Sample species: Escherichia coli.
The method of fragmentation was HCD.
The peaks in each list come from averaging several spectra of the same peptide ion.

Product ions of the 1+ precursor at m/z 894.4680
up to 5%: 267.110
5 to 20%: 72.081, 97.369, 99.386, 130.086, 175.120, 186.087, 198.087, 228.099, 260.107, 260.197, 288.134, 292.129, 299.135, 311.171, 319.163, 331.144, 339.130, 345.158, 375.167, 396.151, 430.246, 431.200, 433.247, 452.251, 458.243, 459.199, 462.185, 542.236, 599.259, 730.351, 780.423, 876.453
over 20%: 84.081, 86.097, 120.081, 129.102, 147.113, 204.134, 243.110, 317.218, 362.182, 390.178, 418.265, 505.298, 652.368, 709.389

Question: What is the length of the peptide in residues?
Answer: 10 amino acid residues.

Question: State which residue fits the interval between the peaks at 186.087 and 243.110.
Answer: The gap is 57.023, which matches glycine (G), residue mass 57.021.

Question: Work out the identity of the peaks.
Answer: {"y1": 147.113, "y2": 260.197, "y3": 317.218, "y4": 418.265, "y5": 505.298, "y6": 652.368, "y7": 709.389, "y8": 780.423, "b3": 186.087, "b4": 243.110, "b5": 390.178, "y1-H2O": 129.102, "b6-H2O": 459.199, "b9-H2O": 730.351, "a5": 362.182, "precursor-H2O": 876.453, "internal GFS": 292.129, "K-NH3 immonium": 84.081, "L/I immonium": 86.097, "F immonium": 120.081}

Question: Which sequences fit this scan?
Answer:
- GGAGFSTGLK (confidence 0.99)

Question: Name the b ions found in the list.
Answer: b3, b4 and b5.

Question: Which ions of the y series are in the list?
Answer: y1, y2, y3, y4, y5, y6, y7 and y8.

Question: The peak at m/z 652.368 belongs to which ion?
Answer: m/z 652.368 is due to y6, that is, the last 6 residues (FSTGLK), charge 1+.

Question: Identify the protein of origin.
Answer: NADH-quinone oxidoreductase subunit F (nuoF, P31979), residues 63 to 72.